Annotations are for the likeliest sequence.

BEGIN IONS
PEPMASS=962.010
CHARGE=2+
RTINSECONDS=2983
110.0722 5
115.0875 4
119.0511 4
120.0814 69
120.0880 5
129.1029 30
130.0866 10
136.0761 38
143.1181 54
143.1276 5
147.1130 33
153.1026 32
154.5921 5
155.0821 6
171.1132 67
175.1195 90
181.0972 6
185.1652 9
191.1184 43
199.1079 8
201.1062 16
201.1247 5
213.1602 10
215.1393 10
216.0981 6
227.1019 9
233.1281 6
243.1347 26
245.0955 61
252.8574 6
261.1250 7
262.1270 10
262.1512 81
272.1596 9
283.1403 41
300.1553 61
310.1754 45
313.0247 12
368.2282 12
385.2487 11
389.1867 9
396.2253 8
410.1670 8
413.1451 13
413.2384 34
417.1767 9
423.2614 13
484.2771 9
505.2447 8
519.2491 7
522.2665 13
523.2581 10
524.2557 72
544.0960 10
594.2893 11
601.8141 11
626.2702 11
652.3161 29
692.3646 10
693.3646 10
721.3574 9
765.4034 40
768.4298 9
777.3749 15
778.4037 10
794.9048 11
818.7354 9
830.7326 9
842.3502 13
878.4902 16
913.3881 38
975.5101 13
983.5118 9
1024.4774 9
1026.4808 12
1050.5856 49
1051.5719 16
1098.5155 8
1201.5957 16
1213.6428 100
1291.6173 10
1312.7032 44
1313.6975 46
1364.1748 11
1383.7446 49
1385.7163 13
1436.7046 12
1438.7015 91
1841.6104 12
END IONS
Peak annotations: H immonium 110.0722; Y immonium 136.0761; y1 175.1195; int. PAN 283.1403; int. PANL 396.2253; b5-NH3 410.1670; b6-H2O 522.2665; b6-NH3 523.2581; y4 524.2557; b7-NH3 594.2893; y5 652.3161; y12++ 692.3646; b8-NH3 693.3646; y6 765.4034; y7 878.4902; y9 1050.5856; y10 1213.6428; y11 1312.7032; y11 isotope 1313.6975; y12 1383.7446
Candidate peptides:
* GSPANLAVYTALLQPHDR (firm, 99%)
Chemical formula: C85H135N25O26; Calculated monoisotopic mass: 1922.0010 Da; Matched intensity: 35%; Taxon: Homo sapiens; Measured neutral mass: 1922.005 Da; Residues whose order the peaks leave open: G1-L6, T10-A11, P15-D17

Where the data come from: The sample was taken from Homo sapiens. Fragmentation: HCD.